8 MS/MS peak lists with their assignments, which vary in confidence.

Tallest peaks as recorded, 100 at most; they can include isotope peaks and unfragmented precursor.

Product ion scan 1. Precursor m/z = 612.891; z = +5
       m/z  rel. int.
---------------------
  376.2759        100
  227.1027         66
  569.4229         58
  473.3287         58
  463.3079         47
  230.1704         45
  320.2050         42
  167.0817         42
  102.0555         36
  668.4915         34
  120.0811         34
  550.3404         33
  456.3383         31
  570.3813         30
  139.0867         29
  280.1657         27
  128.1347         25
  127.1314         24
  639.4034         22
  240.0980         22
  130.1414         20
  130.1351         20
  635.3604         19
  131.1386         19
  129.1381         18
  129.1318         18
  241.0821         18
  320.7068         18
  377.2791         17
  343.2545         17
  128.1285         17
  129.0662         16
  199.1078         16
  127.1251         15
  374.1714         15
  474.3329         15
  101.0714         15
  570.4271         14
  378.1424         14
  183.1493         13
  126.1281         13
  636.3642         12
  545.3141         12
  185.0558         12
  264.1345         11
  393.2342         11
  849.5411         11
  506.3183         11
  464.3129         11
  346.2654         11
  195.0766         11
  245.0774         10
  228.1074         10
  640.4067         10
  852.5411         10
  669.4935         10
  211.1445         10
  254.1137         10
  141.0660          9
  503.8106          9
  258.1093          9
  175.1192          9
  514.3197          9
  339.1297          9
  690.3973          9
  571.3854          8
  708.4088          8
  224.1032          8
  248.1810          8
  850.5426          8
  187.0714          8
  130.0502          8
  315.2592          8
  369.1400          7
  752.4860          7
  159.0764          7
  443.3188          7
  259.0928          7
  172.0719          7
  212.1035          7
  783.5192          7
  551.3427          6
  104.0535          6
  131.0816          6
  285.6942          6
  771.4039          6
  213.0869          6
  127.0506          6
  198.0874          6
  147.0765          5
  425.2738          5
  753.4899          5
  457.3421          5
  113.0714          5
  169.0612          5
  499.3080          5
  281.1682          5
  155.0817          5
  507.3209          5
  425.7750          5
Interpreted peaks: nothing assigned
Top hit: unassigned

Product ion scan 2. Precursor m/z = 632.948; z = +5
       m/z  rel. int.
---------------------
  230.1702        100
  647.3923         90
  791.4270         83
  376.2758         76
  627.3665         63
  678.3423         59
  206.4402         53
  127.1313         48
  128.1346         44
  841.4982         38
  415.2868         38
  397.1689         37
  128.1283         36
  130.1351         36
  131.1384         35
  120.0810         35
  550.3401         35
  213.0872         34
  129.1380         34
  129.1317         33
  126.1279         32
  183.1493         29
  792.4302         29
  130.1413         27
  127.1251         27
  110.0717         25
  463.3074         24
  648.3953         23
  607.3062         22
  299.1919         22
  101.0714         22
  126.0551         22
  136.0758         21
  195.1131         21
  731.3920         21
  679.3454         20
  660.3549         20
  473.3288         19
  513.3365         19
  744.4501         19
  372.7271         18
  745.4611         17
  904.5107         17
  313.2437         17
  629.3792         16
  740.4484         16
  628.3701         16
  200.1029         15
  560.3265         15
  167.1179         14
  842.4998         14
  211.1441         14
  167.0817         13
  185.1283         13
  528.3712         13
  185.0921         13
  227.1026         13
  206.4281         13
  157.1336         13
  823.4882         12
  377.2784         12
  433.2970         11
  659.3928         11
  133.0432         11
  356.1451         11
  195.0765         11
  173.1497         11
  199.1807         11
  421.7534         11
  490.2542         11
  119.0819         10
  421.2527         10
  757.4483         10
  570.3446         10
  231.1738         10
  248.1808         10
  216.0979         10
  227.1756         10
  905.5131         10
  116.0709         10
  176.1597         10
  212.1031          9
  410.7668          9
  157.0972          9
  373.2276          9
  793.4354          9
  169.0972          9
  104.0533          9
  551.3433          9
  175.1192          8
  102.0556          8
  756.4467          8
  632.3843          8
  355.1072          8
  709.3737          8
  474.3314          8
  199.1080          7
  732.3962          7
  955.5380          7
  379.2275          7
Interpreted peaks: 376.2758 y1 +K[+229.1629]; 463.3074 y2 +S; 550.3401 y3 +S; 647.3923 y4 +P; 744.4501 y5 +P; 372.7271 y5(2+); 841.4982 y6 +P; 421.2527 y6(2+); 397.1689 b1 +[+229.1629]-S[+79.9663]; 607.3062 b3 +PL; 678.3423 b4 +A; 791.4270 b5 +L; 904.5107 b6 +L; 629.3792 y4-18; 823.4882 y6-18; 528.3712 int IGK[+229.1629]; 570.3446 int K[+229.1629]PD; 627.3665 int GK[+229.1629]PD; 101.0714 imm. Q; 133.0432 imm. C(cam); 230.1702 cleaved tag; 126.1279 reporter; 127.1251 reporter; 127.1313 reporter; 128.1283 reporter; 128.1346 reporter; 129.1317 reporter; 129.1380 reporter; 130.1351 reporter; 130.1413 reporter; 131.1384 reporter; 231.1738 cleaved tag+i; 373.2276 y5(2+)+i; 377.2784 y1+i; 421.7534 y6(2+)+i; 551.3433 y3+i; 628.3701 int GK[+229.1629]PD+i; 648.3953 y4+i; 679.3454 b4+i; 745.4611 y5+i; 792.4302 b5+i; 793.4354 b5+2i; 842.4998 y6+i; 905.5131 b6+i
Top hit: [+229.1629]-S[+79.9663]PLALLAQTC[+57.0215]SQIGK[+229.1629]PDPPPSSK[+229.1629] via the M+1 peak
Confidence in the match: firm, 98%
Other candidates: none close

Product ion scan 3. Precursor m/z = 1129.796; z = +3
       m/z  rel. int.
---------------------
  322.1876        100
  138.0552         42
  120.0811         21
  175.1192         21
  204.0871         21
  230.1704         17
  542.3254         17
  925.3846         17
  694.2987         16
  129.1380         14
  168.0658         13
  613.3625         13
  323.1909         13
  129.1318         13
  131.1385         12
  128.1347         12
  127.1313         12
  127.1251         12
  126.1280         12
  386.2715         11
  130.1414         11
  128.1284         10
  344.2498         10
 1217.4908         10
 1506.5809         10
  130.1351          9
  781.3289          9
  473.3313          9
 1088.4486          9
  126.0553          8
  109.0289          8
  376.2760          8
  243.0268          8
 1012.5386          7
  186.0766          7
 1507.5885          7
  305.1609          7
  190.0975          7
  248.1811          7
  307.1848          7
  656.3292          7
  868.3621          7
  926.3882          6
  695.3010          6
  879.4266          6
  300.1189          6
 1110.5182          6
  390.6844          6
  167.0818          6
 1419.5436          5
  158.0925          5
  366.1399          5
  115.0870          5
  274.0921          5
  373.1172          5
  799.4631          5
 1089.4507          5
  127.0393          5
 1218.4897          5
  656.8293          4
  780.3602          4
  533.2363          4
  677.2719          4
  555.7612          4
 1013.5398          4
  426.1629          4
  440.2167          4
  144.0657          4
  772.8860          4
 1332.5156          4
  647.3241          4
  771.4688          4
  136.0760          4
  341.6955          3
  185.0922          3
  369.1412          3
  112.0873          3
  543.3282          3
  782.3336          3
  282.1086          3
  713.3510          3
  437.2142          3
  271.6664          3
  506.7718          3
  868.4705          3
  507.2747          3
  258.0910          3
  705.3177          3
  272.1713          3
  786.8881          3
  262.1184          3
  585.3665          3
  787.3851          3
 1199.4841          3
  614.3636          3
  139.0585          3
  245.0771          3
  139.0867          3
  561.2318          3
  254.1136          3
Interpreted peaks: 175.1192 y1 +R; 322.1876 y2 +F; 437.2142 y3 +D; 694.2987 y5 +PC[+57.0215]; 781.3289 y6 +S; 868.3621 y7 +S; 925.3846 y8 +G; 1088.4486 y9 +Y; 1217.4908 y10 +E; 1332.5156 y11 +D; 1419.5436 y12 +S; 1506.5809 y13 +S; 386.2715 b1 +[+229.1629]-R; 561.2318 b8(2+); 158.0925 y1-17; 305.1609 y2-17; 677.2719 y5-17; 1199.4841 y10-18; 542.3254 b3-98; 271.6664 b3-98(2+); 613.3625 b4-98; 307.1848 b4-98(2+); 780.3602 b5-98; 390.6844 b5-98(2+); 879.4266 b6-98; 440.2167 b6-98(2+); 1110.5182 b9-98; 555.7612 b9-98(2+); 705.3177 b12-98(2+); 167.0818 int SP-18; 185.0922 int SP; 245.0771 int DE; 258.0910 int PC[+57.0215]; 262.1184 int GGF; 282.1086 int PSD-18; 300.1189 int PSD; 373.1172 int PC[+57.0215]D; 112.0873 imm. R-17; 120.0811 imm. F; 136.0760 imm. Y; 230.1704 cleaved tag; 126.1280 reporter; 127.1251 reporter; 127.1313 reporter; 128.1284 reporter; 128.1347 reporter; 129.1318 reporter; 129.1380 reporter; 130.1351 reporter; 130.1414 reporter; 131.1385 reporter; 323.1909 y2+i; 543.3282 b3-98+i; 614.3636 b4-98+i; 695.3010 y5+i; 782.3336 y6+i; 926.3882 y8+i; 1089.4507 y9+i; 1218.4897 y10+i; 1507.5885 y13+i
Top hit: [+229.1629]-RSS[+79.9663]AS[+79.9663]VSGSPSDGGFISSDEYGSSPC[+57.0215]DFR
Confidence in the match: speculative, 35%
Other candidates: [+229.1629]-RSS[+79.9663]ASVS[+79.9663]GSPSDGGFISSDEYGSSPC[+57.0215]DFR, speculative, 20%; [+229.1629]-RS[+79.9663]SAS[+79.9663]VSGSPSDGGFISSDEYGSSPC[+57.0215]DFR, speculative, 20%; [+229.1629]-RS[+79.9663]SASVS[+79.9663]GSPSDGGFISSDEYGSSPC[+57.0215]DFR, speculative, 15%
The site of the modification is ambiguous.

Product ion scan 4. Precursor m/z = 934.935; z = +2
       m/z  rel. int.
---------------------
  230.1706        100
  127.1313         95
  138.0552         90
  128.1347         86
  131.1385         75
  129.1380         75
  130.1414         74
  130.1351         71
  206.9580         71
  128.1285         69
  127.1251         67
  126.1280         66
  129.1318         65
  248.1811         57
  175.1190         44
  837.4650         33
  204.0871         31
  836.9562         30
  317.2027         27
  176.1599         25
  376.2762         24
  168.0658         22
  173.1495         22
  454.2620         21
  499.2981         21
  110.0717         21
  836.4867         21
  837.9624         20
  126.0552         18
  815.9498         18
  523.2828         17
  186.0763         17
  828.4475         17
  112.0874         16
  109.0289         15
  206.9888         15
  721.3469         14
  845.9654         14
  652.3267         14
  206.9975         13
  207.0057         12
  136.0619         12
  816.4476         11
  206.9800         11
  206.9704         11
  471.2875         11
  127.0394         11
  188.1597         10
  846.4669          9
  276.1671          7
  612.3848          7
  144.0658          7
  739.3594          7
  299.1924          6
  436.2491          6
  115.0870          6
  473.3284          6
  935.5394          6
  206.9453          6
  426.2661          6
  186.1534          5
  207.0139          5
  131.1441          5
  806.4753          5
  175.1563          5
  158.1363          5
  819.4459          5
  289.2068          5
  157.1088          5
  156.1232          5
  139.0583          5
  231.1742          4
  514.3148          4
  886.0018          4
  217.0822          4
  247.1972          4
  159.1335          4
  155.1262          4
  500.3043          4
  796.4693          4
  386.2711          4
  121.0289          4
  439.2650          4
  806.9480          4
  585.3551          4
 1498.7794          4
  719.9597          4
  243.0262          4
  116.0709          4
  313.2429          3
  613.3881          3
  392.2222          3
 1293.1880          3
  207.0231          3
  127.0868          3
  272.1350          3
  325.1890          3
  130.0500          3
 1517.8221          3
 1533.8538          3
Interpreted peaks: 175.1190 y1 +R; 499.2981 y4 +PIN; 612.3848 y5 +L; 317.2027 b1 +[+229.1629]-S; 454.2620 b2 +H; 157.1088 y1-18; 272.1350 y2-17; 436.2491 b2-18; 523.2828 b3-18; 652.3267 b4-18; 739.3594 b5-98; 289.2068 a1; 426.2661 a2; 110.0717 imm. H; 112.0874 imm. R-17; 230.1706 cleaved tag; 126.1280 reporter; 127.1251 reporter; 127.1313 reporter; 128.1285 reporter; 128.1347 reporter; 129.1318 reporter; 129.1380 reporter; 130.1351 reporter; 130.1414 reporter; 131.1385 reporter; 131.1441 reporter; 231.1742 cleaved tag+i; 500.3043 y4+i; 613.3881 y5+i
Top hit: [+229.1629]-SHSES[+79.9663]PS[+79.9663]RLPINR
Confidence in the match: fair, 70%
Other candidates: [+229.1629]-SHS[+79.9663]ESPS[+79.9663]RLPINR, speculative, 25%
The site of the modification is ambiguous.

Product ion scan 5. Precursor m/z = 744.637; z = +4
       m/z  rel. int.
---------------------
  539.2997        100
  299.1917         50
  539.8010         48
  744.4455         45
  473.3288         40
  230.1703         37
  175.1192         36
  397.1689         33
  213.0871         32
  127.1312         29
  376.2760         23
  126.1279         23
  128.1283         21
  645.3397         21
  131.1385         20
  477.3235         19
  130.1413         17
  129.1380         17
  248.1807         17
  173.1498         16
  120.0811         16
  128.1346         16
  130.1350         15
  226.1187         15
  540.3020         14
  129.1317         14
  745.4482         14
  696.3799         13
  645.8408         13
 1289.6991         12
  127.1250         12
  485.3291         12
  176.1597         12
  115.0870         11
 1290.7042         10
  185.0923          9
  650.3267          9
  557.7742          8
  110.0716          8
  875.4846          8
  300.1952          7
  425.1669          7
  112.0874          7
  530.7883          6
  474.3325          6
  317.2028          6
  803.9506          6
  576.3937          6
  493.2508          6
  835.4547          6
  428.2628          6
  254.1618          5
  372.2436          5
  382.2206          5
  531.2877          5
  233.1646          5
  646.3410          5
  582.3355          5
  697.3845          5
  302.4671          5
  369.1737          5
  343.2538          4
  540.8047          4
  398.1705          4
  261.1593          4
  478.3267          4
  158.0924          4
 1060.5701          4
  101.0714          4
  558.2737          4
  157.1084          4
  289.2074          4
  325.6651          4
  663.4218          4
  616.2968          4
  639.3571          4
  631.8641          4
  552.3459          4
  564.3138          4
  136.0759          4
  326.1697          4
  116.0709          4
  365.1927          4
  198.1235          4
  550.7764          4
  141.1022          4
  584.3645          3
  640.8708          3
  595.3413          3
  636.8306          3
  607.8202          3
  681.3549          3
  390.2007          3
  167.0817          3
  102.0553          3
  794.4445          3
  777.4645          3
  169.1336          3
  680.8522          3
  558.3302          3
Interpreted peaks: 175.1192 y1 +R; 428.2628 y4 +PGV; 582.3355 y6 +PG; 639.3571 y7 +G; 696.3799 y8 +G; 539.2997 y11(2+) +PQR; 645.3397 y13(2+) +PD; 397.1689 b1 +[+229.1629]-S[+79.9663]; 650.3267 b3 +PR; 325.6651 b3(2+); 550.7764 b8(2+); 680.8522 b10(2+) +LF; 157.1084 y1-18; 158.0924 y1-17; 835.4547 y9-17; 1060.5701 y11-17; 530.7883 y11-17(2+); 636.8306 y13-17(2+); 552.3459 b3-98; 777.4645 b6-98; 558.3302 b9-98(2+); 631.8641 b10-98(2+); 794.4445 b13-98(2+); 369.1737 a1; 226.1187 int PAG; 326.1697 int LPD; 382.2206 int PQR; 425.1669 int PDPD; 564.3138 int PAGPQL; 101.0714 imm. Q; 112.0874 imm. R-17; 120.0811 imm. F; 230.1703 cleaved tag; 126.1279 reporter; 127.1250 reporter; 127.1312 reporter; 128.1283 reporter; 128.1346 reporter; 129.1317 reporter; 129.1380 reporter; 130.1350 reporter; 130.1413 reporter; 131.1385 reporter; 398.1705 b1+i; 531.2877 y11-17(2+)+i; 539.8010 y11(2+)+i; 540.3020 y11(2+)+2i; 540.8047 y11(2+)+3i; 645.8408 y13(2+)+i; 646.3410 y13(2+)+2i; 681.3549 b10(2+)+i; 697.3845 y8+i
Top hit: [+229.1629]-S[+79.9663]PRPAGPQLFLPDPDPQRGGPGPGVR via the M+1 peak
Confidence in the match: firm, 99%
Other candidates: none close

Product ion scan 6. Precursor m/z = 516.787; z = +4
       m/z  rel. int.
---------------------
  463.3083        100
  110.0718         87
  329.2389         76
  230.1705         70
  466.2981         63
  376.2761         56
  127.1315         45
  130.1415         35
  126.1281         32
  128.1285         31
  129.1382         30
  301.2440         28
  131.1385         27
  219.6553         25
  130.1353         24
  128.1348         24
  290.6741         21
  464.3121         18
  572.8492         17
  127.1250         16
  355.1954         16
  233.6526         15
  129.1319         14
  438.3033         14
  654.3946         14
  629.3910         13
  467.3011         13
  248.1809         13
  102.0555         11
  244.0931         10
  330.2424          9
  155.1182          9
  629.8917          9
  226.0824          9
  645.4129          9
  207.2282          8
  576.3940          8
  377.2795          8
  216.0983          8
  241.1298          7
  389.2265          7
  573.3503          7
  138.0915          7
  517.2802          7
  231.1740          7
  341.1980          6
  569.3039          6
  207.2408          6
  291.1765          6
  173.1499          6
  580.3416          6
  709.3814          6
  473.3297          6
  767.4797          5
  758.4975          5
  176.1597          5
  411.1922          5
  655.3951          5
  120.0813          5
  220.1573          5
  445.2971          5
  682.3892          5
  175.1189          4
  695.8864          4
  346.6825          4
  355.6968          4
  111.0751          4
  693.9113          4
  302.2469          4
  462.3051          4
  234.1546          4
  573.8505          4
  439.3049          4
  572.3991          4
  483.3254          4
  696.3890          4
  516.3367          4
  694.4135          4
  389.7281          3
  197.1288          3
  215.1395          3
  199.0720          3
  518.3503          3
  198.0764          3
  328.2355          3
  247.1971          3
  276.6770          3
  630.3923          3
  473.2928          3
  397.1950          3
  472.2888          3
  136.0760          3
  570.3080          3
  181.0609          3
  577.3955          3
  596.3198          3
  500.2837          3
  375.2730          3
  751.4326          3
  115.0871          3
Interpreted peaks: 376.2761 y1 +K[+229.1629]; 463.3083 y2 +S; 576.3940 y3 +I; 329.2389 b1 +[+229.1629]-V; 466.2981 b2 +H; 233.6526 b2(2+); 580.3416 b3 +N; 290.6741 b3(2+); 709.3814 b4 +E; 355.1954 b4(2+); 445.2971 y2-18; 645.4129 y4-98; 758.4975 y5-98; 572.8492 y8-98(2+); 629.3910 y9-98(2+); 693.9113 y10-98(2+); 346.6825 b4-17(2+); 596.3198 b8-17(2+); 695.8864 b10-98(2+); 301.2440 a1; 438.3033 a2; 197.1288 int IT-18; 215.1395 int IT; 216.0983 int NE-28; 226.0824 int NE-18; 244.0931 int NE; 500.2837 int EITR; 102.0555 imm. E; 110.0718 imm. H; 230.1705 cleaved tag; 126.1281 reporter; 127.1250 reporter; 127.1315 reporter; 128.1285 reporter; 128.1348 reporter; 129.1319 reporter; 129.1382 reporter; 130.1353 reporter; 130.1415 reporter; 131.1385 reporter; 111.0751 imm. H+i; 231.1740 cleaved tag+i; 234.1546 b2(2+)+i; 291.1765 b3(2+)+i; 302.2469 a1+i; 330.2424 b1+i; 355.6968 b4(2+)+i; 377.2795 y1+i; 439.3049 a2+i; 464.3121 y2+i; 467.3011 b2+i; 573.3503 y8-98(2+)+i; 573.8505 y8-98(2+)+2i; 577.3955 y3+i; 629.8917 y9-98(2+)+i; 630.3923 y9-98(2+)+2i; 694.4135 y10-98(2+)+i; 696.3890 b10-98(2+)+i
Top hit: [+229.1629]-VHNEITRELS[+79.9663]ISK[+229.1629]
Confidence in the match: firm, 98%
Other candidates: none close

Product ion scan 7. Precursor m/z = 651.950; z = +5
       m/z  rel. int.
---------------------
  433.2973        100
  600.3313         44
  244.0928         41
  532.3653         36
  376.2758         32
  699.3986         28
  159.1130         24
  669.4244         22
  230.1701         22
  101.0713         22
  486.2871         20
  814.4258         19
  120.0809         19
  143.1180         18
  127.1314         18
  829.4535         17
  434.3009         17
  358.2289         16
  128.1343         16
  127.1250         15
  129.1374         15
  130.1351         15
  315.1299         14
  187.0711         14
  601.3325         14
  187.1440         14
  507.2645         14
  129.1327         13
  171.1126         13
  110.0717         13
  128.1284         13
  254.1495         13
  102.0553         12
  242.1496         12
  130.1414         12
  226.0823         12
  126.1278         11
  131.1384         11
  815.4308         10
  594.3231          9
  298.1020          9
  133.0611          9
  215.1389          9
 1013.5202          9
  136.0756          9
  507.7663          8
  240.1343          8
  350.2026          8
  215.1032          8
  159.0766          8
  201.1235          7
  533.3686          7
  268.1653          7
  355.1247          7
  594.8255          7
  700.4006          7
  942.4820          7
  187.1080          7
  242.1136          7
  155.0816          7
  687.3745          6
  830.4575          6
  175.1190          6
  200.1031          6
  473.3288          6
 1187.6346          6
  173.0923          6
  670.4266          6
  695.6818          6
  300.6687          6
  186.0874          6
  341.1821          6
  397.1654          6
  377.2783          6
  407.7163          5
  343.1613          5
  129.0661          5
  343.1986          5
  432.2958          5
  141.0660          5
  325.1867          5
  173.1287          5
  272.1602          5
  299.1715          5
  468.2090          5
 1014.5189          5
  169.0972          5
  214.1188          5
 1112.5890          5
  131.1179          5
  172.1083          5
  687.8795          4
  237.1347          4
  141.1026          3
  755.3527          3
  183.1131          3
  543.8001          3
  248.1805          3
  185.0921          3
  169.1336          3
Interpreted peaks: 376.2758 y1 +K[+229.1629]; 433.2973 y2 +G; 532.3653 y3 +V; 669.4244 y4 +H; 829.4535 y5 +C[+57.0215]; 543.8001 y8(2+) +GTV; 1187.6346 y9 +T; 594.3231 y9(2+); 687.3745 y11(2+) +SV; 358.2289 b1 +[+229.1629]-Q; 486.2871 b2 +Q; 600.3313 b3 +N; 699.3986 b4 +V; 814.4258 b5 +D; 942.4820 b6 +Q; 1013.5202 b7 +A; 1112.5890 b8 +V; 141.0660 int TG-18; 143.1180 int AV-28; 155.0816 int AT-18; 159.0766 int TG; 159.1130 int SV-28; 169.0972 int SV-18; 171.1126 int AV; 172.1083 int QA-28; 173.0923 int AT; 173.1287 int LS-28; 183.1131 int LS-18; 186.0874 int QG; 187.0711 int GE; 187.1080 int SV; 187.1440 int TL-28; 200.1031 int QA; 201.1235 int LS; 214.1188 int NV; 215.1032 int VD; 215.1389 int TL; 237.1347 int HV; 242.1496 int LQ; 244.0928 int DQ; 254.1495 int VAT-18; 272.1602 int VAT; 298.1020 int C[+57.0215]H; 299.1715 int QAV; 315.1299 int DQA; 325.1867 int TLQ-18; 343.1613 int VDQ; 343.1986 int TLQ; 397.1654 int VC[+57.0215]H; 101.0713 imm. Q; 102.0553 imm. E; 110.0717 imm. H; 230.1701 cleaved tag; 126.1278 reporter; 127.1250 reporter; 127.1314 reporter; 128.1284 reporter; 128.1343 reporter; 129.1327 reporter; 129.1374 reporter; 130.1351 reporter; 130.1414 reporter; 131.1384 reporter; 377.2783 y1+i; 434.3009 y2+i; 533.3686 y3+i; 594.8255 y9(2+)+i; 601.3325 b3+i; 670.4266 y4+i; 687.8795 y11(2+)+i; 700.4006 b4+i; 815.4308 b5+i; 830.4575 y5+i; 1014.5189 b7+i
Top hit: [+229.1629]-QQNVDQAVATLQGEGLSVTGTVC[+57.0215]HVGK[+229.1629] via the M+1 peak
Confidence in the match: firm, 99%
Other candidates: none close

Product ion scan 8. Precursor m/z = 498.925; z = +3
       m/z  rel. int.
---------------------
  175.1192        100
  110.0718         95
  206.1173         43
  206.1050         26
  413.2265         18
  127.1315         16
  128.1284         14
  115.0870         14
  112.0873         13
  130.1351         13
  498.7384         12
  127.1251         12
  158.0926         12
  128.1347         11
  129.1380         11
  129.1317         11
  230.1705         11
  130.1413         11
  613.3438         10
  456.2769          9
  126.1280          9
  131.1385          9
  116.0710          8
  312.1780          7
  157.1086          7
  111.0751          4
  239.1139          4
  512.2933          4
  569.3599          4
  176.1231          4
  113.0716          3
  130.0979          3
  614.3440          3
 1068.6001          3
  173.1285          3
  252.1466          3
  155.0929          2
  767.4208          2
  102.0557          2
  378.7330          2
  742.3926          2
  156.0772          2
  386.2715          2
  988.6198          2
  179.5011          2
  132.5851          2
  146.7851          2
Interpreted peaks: 175.1192 y1 +R; 312.1780 y2 +H; 413.2265 y3 +T; 512.2933 y4 +V; 613.3438 y5 +T; 742.3926 y6 +E; 386.2715 b1 +[+229.1629]-R; 157.1086 y1-18; 158.0926 y1-17; 456.2769 b2-17; 569.3599 b3-17; 239.1139 int TH; 102.0557 imm. E; 110.0718 imm. H; 112.0873 imm. R-17; 230.1705 cleaved tag; 126.1280 reporter; 127.1251 reporter; 127.1315 reporter; 128.1284 reporter; 128.1347 reporter; 129.1317 reporter; 129.1380 reporter; 130.1351 reporter; 130.1413 reporter; 131.1385 reporter; 111.0751 imm. H+i; 176.1231 y1+i; 614.3440 y5+i
Top hit: [+229.1629]-RSLS[+79.9663]ETVTHR
Confidence in the match: good, 85%
Other candidates: [+229.1629]-RS[+79.9663]LSETVTHR, speculative, 15%
The site of the modification is ambiguous.

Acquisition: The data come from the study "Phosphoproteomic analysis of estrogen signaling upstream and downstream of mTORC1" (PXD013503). The sample material stems from Homo sapiens. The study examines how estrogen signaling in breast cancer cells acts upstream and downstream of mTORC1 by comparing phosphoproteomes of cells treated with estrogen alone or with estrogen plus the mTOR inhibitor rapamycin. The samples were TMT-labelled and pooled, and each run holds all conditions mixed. Cells digested with trypsin, TMT-labelled, phosphopeptide-enriched and fractionated; LC-MS/MS on a Q Exactive. Mass spectrometer used: Q Exactive.